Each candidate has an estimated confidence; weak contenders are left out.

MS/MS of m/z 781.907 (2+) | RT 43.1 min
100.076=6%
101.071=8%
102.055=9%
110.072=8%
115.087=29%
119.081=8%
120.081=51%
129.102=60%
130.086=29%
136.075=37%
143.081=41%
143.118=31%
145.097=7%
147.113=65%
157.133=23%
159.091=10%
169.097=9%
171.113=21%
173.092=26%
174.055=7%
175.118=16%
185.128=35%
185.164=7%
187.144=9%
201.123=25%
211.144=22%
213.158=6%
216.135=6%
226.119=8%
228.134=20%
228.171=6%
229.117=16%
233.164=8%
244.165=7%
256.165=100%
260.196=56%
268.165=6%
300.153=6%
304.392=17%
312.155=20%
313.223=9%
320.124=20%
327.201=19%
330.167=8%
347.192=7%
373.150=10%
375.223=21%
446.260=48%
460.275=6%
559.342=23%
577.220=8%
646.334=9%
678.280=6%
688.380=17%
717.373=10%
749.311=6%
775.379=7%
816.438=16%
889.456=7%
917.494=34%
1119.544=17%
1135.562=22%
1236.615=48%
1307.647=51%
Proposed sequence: AAIATW[Dioxidation]TQEIADLK 90%
Modified residues: dioxidation on W6; Elemental formula: C69H111N17O24; Matched intensity: 67%; Bonds covered: 12 of 13; Neutral mass: 1561.799 Da; Order taken from the database: none
Peak assignments:
100.076=6% <n/a>
101.071=8% <immonium Q>
102.055=9% <immonium E>
110.072=8% <n/a>
115.087=29% <a2>
119.081=8% <n/a>
120.081=51% <n/a>
129.102=60% <y1-H2O>
130.086=29% <y1-NH3>
136.075=37% <n/a>
143.081=41% <b2>
143.118=31% <n/a>
145.097=7% <internal AT-CO>
147.113=65% <y1>
157.133=23% <internal AI-CO>
159.091=10% <immonium W>
169.097=9% <n/a>
171.113=21% <n/a>
173.092=26% <internal AT>
174.055=7% <n/a>
175.118=16% <n/a>
185.128=35% <internal AI>
185.164=7% <n/a>
187.144=9% <n/a>
201.123=25% <internal DL-CO>
211.144=22% <n/a>
213.158=6% <n/a>
216.135=6% <n/a>
226.119=8% <n/a>
228.134=20% <n/a>
228.171=6% <a3>
229.117=16% <internal DL>
233.164=8% <n/a>
244.165=7% <n/a>
256.165=100% <b3>
260.196=56% <y2>
268.165=6% <n/a>
300.153=6% <internal IAD>
304.392=17% <n/a>
312.155=20% <n/a>
313.223=9% <n/a>
320.124=20% <internal TW[Dioxidation]>
327.201=19% <b4>
330.167=8% <n/a>
347.192=7% <n/a>
373.150=10% <n/a>
375.223=21% <y3>
446.260=48% <y4>
460.275=6% <n/a>
559.342=23% <y5>
577.220=8% <internal W[Dioxidation]TQE>
646.334=9% <n/a>
678.280=6% <n/a>
688.380=17% <y6>
717.373=10% <n/a>
749.311=6% <n/a>
775.379=7% <n/a>
816.438=16% <y7>
889.456=7% <n/a>
917.494=34% <y8>
1119.544=17% <n/a>
1135.562=22% <y9>
1236.615=48% <y10>
1307.647=51% <y11>

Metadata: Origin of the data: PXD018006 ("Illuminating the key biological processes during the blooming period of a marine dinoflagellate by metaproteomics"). Taxon: Prorocentrum donghaiense. Sample details: material: cells (field phytoplankton); setting: coastal sea, dinoflagellate bloom area; extract: tryptic peptides, high-pH reversed-phase fraction. The digestion used trypsin. Instrument used: Q Exactive HF. Fragmentation used: HCD.